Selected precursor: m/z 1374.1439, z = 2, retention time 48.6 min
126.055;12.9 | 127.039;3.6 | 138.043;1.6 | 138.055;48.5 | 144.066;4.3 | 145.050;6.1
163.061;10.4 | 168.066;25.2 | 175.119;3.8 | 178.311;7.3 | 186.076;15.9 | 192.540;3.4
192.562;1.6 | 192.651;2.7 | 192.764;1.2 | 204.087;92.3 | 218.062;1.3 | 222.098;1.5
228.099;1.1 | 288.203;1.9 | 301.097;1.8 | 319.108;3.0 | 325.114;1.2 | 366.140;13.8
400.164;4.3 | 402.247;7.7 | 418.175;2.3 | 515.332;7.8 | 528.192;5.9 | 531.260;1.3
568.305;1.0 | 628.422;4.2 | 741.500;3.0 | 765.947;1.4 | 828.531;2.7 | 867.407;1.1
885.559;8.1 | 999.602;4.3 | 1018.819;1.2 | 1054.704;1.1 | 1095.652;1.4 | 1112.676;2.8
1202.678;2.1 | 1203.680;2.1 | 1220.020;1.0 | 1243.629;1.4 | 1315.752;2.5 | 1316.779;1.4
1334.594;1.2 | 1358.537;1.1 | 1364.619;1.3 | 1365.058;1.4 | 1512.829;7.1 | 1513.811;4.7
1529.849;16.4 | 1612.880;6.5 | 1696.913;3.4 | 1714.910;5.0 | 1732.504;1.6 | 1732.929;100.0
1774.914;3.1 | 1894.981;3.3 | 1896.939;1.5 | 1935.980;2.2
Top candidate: GC(+57.02)TVIN(+1216.42)GSLIINIR picked at isotope +1, probability 90%
Explained intensity: 77%; Bonds covered: 12 of 13; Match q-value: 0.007; Protein's organism: Homo sapiens; Precursor neutral mass: 2746.273 Da (M+1 peak); Order taken from the database: G1-C2
Fragment assignments:
m/z 1732.929: Y1
m/z 204.087: oxonium HexNAc
m/z 138.055: oxonium HexNAc fragment
m/z 168.066: oxonium HexNAc-2H2O
m/z 1529.849: Y0
m/z 186.076: oxonium HexNAc-H2O
m/z 366.140: oxonium HexHexNAc
m/z 885.559: y8
m/z 515.332: y4
m/z 402.247: y3
m/z 528.192: oxonium Hex2HexNAc
m/z 144.066: oxonium HexNAc fragment
m/z 999.602: y9
m/z 400.164: b4-H2O
m/z 628.422: y5
m/z 175.119: y1
m/z 741.500: y6
m/z 319.108: b3
m/z 1112.676: y10
m/z 828.531: y7
m/z 418.175: b4
m/z 288.203: y2
m/z 301.097: b3-H2O
m/z 1095.652: y10-NH3
m/z 531.260: b5
m/z 218.062: b2

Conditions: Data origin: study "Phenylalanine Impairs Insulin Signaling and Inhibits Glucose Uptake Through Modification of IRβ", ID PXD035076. Sample organism: Homo sapiens. Recorded for this sample: strain: HepG2; material: cells; genotype: ectopic expression of FLAG-tagged insulin receptor; extract: anti-FLAG immunoprecipitation of insulin receptor, on-bead trypsin digest. Enzyme used for proteolysis: trypsin. Fragmentation was carried out by HCD, with Orbitrap Fusion Lumos as the instrument.